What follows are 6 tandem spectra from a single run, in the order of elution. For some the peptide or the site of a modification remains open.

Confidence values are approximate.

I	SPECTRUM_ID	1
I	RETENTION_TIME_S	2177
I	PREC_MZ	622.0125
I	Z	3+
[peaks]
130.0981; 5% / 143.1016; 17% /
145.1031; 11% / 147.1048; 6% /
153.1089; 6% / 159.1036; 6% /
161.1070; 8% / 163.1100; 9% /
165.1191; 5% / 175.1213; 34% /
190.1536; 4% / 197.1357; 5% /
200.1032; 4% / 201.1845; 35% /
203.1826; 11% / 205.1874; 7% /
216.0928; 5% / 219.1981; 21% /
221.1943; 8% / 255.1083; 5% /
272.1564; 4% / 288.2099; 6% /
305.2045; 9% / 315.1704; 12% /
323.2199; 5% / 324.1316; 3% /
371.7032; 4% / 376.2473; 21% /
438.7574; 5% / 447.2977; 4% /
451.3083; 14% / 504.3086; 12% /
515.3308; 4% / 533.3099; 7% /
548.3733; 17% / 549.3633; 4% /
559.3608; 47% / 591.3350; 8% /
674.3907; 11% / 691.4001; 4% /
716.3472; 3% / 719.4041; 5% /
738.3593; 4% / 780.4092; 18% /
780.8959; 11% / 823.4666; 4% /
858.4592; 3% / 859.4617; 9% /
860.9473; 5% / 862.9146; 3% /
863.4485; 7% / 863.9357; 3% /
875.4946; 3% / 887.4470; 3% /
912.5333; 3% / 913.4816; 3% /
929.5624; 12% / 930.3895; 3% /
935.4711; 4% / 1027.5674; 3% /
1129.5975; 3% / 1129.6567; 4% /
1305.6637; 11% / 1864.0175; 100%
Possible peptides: {"(itraq8)-AQSQTDRVDLGTLR": "99%"}
Ion assignments: y1 (175.1213), y5 (559.3608), y6 (674.3907), y8 (929.5624), b1 (376.2473), b2 (504.3086), b3 (591.3350), b4 (719.4041), b6 (935.4711), b9 (1305.6637), y8-NH3 (912.5333), y9-NH3 (1027.5674), b12-NH3(2+) (780.4092), precursor (1864.0175)

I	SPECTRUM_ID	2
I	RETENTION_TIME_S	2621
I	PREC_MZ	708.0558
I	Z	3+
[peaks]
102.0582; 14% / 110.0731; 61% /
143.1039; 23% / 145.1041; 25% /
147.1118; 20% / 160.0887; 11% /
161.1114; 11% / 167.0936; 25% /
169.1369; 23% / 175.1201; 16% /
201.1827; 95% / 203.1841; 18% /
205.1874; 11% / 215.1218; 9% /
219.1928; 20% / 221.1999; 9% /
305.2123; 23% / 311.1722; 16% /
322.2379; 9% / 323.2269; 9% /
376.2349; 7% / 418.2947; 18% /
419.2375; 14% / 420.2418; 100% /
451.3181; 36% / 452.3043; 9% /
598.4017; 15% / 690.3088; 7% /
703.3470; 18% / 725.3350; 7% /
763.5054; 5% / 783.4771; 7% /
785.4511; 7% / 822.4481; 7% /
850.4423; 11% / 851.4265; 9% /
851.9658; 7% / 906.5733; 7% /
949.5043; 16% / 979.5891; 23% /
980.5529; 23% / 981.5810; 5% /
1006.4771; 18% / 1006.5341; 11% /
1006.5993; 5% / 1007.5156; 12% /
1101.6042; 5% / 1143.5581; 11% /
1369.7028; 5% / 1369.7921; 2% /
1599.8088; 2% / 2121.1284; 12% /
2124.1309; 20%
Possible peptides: {"(itraq8)-DPEGFVGHPVNAFK(itraq8)": "99%"}
Ion assignments: y1 (451.3181), y4 (783.4771), y6 (979.5891), y13(2+) (851.9658), b1 (420.2418), b4 (703.3470), b6 (949.5043), b7 (1006.5341), b8 (1143.5581), internal-PVN (311.1722), imm H (110.0731), cleaved tag (305.2123)

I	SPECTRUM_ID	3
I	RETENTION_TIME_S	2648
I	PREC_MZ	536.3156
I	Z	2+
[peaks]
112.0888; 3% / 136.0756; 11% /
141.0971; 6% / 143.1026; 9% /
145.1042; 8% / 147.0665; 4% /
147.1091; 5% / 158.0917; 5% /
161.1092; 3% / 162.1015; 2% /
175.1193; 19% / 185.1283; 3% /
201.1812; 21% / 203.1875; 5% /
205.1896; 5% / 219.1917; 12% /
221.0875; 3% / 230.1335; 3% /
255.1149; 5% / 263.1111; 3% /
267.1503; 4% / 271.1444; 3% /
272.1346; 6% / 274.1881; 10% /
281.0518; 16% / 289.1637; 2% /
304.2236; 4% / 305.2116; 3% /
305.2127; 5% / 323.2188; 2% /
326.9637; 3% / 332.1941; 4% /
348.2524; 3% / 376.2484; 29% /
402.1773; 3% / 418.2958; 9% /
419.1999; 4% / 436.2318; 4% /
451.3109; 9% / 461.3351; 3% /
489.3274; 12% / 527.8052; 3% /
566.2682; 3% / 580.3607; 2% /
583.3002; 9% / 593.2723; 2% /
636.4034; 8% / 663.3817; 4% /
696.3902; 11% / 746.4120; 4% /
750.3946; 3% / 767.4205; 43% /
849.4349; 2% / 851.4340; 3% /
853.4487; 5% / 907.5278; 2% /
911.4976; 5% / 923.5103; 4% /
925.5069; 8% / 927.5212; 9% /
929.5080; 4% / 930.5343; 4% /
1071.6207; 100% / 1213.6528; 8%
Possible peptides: no reliable match

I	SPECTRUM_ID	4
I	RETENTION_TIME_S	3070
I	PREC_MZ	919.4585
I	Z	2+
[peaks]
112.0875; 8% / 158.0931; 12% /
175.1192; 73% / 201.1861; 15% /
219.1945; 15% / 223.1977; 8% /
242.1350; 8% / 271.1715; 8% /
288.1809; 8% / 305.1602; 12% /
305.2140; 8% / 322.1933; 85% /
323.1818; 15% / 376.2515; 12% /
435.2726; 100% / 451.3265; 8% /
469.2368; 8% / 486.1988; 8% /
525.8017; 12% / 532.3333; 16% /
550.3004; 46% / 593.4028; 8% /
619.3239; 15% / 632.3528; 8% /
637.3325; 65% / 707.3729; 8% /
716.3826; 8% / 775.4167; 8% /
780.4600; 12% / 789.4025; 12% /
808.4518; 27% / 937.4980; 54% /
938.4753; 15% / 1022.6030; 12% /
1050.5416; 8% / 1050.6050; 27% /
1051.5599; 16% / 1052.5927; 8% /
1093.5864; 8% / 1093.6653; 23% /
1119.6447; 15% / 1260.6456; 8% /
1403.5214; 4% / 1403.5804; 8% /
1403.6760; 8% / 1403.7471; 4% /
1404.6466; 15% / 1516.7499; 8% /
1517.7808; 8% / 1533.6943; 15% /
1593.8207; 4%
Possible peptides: {"(ac)-MAM(ox)SYVK(itraq8)DDIFR": "25%", "(ac)-M(ox)AMSYVK(itraq8)DDIFR": "10%"}
Too few site-determining ions to place the modification firmly.
Ion assignments, assuming the first: y1 (175.1192), y2 (322.1933), y3 (435.2726), y4 (550.3004), y10 (1593.8207), b9 (1403.6760), b10 (1516.7499), y1-NH3 (158.0931), y2-NH3 (305.1602), imm R-NH3 (112.0875), cleaved tag (305.2140)

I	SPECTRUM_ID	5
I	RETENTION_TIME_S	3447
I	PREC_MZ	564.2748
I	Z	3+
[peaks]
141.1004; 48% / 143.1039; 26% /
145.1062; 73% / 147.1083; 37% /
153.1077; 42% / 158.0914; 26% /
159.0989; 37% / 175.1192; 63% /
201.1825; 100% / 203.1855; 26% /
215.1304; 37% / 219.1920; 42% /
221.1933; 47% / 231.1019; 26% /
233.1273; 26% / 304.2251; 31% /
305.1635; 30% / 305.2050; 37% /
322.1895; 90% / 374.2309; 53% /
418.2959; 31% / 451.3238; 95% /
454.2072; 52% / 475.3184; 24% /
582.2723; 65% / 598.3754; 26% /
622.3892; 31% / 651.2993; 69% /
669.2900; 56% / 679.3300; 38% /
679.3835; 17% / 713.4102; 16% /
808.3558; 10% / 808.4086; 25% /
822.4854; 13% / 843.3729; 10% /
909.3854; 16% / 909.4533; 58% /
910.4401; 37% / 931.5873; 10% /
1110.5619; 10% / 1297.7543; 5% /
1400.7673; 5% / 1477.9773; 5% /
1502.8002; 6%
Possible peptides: {"(itraq8)-C(mmts)QSLTEDLEFR": "99%"}
Ion assignments: y1 (175.1192), y2 (322.1895), y5 (679.3300), b1 (454.2072), b2 (582.2723), b3 (669.2900), y1-NH3 (158.0914), y2-NH3 (305.1635), b3-H2O (651.2993)

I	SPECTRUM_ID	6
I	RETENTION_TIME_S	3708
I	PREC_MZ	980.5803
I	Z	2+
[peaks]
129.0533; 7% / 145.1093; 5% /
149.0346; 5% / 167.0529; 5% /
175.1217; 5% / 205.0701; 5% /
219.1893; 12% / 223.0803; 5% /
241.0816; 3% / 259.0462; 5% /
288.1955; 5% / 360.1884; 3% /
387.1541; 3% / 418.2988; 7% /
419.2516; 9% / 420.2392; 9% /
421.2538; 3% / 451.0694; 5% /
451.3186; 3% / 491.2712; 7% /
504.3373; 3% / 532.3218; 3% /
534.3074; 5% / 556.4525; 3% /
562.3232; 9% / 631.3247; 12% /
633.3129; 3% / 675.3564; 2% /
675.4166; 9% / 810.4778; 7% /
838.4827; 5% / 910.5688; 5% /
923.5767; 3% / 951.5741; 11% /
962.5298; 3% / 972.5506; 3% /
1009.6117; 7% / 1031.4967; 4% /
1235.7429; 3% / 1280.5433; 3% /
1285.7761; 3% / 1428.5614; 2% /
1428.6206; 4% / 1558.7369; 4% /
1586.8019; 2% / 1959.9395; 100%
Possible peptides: {"(itraq8)-DAAIYLVTSLASK(itraq8)": "90%"}
Ion assignments: y1 (451.3186), y6 (910.5688), y7 (1009.6117), y9 (1285.7761), b1 (420.2392), b2 (491.2712), b3 (562.3232)

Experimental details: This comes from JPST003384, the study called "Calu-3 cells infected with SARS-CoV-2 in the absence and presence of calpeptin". Organism(s): Homo sapiens. The sample: strain: Calu-3; material: cells. The enzyme used for digestion was trypsin. The peptides were measured on TripleTOF 5600.